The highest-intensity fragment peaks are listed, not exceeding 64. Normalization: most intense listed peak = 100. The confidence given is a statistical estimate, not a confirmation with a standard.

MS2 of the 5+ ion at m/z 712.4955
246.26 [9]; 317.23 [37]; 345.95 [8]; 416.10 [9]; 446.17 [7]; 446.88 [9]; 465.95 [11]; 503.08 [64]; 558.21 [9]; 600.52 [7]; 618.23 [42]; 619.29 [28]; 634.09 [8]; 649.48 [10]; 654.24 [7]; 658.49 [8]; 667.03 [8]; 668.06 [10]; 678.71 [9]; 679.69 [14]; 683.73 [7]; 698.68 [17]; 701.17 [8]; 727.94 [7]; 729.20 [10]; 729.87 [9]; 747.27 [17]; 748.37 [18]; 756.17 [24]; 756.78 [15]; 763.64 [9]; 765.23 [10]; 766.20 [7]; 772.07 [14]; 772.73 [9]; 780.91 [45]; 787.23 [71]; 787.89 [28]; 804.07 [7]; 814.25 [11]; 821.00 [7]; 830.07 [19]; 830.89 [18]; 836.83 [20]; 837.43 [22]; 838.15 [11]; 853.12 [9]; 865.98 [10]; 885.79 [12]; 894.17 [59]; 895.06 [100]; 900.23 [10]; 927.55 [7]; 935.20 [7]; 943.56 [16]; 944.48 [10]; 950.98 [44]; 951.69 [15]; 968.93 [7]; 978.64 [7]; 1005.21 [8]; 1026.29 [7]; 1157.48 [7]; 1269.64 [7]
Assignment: [TMT6plex]-K[TMT6plex]PEANDDDDDVDLFGS[Phospho]DS[Phospho]EEEDGEAAR
P(correct): 99%
Modified residues: a TMT 6/10/11-plex tag on the N-terminus, a TMT 6/10/11-plex tag on K1, phosphorylation on S16 and phosphorylation on S18
Theoretical neutral mass: 3557.4286 Da
Bonds covered: 13 of 26
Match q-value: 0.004
Order not shown by the fragments: K1-D9, D12-L13, S16-S18, A26-R27
Assignments: 246.26 = y2 | 317.23 = y3 | 446.17 = y4 | 503.08 = y5 | 618.23 = y6 | 678.71 = y12-98^2+ | 727.94 = y12^2+ | 729.20 = y7-18 | 729.87 = b9^2+ | 747.27 = y7 | 756.17 = y13^2+ | 780.91 = y14-98^2+ | 787.23 = b10^2+ | 830.07 = y14^2+ | 836.83 = b11^2+ | 950.98 = b13^2+ | 1005.21 = y9

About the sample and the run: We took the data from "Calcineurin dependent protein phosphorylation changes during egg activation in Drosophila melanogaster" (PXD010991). Sample species: Drosophila melanogaster. Experimental condition: material: mature oocytes and activated unfertilized eggs (mixed in TMT set); extract: global proteome (high-pH reversed-phase fractions combined); mixed conditions: control and calcineurin-perturbed germline, oocyte and activated egg. Proteins were cut into peptides with trypsin. The peptides were measured on Orbitrap Fusion. MS2 resolution: low (0.5 m/z tolerance).